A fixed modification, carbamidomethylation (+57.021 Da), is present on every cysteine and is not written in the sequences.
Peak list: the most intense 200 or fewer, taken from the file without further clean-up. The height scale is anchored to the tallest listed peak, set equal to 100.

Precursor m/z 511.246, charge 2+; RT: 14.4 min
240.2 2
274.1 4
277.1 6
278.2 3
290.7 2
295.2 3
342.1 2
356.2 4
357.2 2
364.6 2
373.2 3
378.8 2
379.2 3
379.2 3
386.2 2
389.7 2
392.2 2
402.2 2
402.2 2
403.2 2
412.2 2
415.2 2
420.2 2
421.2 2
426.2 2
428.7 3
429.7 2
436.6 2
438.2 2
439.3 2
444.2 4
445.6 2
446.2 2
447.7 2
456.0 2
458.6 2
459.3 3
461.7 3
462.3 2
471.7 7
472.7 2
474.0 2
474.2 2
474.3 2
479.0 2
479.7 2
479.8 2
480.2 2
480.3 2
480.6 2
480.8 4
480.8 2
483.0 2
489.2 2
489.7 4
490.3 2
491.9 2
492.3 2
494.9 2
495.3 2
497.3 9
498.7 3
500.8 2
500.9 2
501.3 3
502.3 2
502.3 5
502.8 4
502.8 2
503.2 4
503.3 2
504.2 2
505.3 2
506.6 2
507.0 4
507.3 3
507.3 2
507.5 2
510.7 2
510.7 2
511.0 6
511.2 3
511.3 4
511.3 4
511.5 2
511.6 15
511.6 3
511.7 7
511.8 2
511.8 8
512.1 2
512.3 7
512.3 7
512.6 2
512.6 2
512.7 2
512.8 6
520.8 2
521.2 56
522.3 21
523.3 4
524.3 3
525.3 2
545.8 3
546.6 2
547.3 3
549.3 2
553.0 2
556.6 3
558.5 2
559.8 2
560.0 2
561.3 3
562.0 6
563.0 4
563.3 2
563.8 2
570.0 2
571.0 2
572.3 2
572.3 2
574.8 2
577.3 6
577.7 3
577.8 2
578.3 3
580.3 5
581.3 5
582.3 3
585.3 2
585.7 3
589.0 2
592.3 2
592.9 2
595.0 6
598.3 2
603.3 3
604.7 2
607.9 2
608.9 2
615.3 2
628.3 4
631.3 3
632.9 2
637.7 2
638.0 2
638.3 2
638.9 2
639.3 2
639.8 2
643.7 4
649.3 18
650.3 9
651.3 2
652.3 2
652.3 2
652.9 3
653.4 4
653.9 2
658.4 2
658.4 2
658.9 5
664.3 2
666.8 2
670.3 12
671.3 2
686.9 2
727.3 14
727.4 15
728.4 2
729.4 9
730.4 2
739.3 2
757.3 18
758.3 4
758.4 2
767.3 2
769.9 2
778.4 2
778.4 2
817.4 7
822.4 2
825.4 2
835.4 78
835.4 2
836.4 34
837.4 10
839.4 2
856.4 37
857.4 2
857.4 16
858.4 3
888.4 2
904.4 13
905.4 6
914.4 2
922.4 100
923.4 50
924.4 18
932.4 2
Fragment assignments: y8+ at 922.4 | y7+ at 835.4 | y4+ at 521.2 | y8+ isotope at 923.4 | b8+ at 856.4 | y4+ isotope at 522.3 | y5+ at 649.3 | b7+ at 727.4 | y8-H2O+ at 904.4 | y5+ isotope at 650.3 | y7-H2O+ at 817.4 | b6-H2O+ at 580.3 | y2+ at 295.2 | b5+ at 501.3 | b4+ at 373.2 | y5-H2O+ at 631.3 | y6+ at 778.4 | b6+ at 598.3 | b8-NH3+ at 839.4 | b7+ isotope at 728.4 | b8+ isotope at 857.4
Shortlist:
  VSGEKPEEF | confident, 99%
Molecular formula: C45H68N10O17
Cleavages seen: 8 of 8
Species: Homo sapiens
Order not shown by the fragments: none

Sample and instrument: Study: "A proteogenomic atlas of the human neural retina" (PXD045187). Taxonomy: Homo sapiens. Conditions of this sample: material: neural retina; clinical group: healthy (no visual impairment). Digest: chymotrypsin. Source instrument: timsTOF Pro 2. Expect fragment mass errors of up to 0.5 m/z.